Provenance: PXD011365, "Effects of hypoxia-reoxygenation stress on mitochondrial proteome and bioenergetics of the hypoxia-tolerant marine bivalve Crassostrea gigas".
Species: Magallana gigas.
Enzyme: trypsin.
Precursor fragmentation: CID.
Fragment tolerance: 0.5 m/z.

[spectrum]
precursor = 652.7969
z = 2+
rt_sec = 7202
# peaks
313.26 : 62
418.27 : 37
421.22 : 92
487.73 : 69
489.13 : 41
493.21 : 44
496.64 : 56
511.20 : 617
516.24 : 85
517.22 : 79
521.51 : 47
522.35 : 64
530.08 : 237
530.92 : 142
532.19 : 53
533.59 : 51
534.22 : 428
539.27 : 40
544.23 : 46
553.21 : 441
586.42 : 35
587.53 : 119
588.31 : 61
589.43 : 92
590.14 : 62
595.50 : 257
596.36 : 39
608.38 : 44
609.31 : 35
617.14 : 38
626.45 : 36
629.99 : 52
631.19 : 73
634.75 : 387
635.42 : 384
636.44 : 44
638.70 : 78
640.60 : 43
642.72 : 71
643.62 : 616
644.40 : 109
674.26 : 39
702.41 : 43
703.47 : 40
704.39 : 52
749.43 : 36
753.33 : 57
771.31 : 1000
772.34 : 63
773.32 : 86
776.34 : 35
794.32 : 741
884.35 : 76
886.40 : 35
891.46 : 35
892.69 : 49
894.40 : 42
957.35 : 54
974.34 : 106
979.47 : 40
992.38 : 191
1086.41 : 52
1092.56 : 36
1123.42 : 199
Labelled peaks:
* 421.22 = b3
* 493.21 = y4-18
* 511.20 = y4
* 516.24 = b4-18
* 534.22 = b4
* 631.19 = b5
* 643.62 = prec-18^2+
* 674.26 = y5
* 753.33 = y6-18
* 771.31 = y6
* 772.34 = y6 iso1
* 776.34 = b6-18
* 794.32 = b6
* 884.35 = y7
* 891.46 = b7
* 974.34 = b8-18
* 992.38 = b8
* 1123.42 = b9
Suggested sequence: QYEIPYPTMY (99%)
Modifications: none
Mass error: -0.2 ppm
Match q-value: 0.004
Source protein: Glutathione S-transferase 3, mitochondrial (A0A8W8KKF6)
Species: Magallana gigas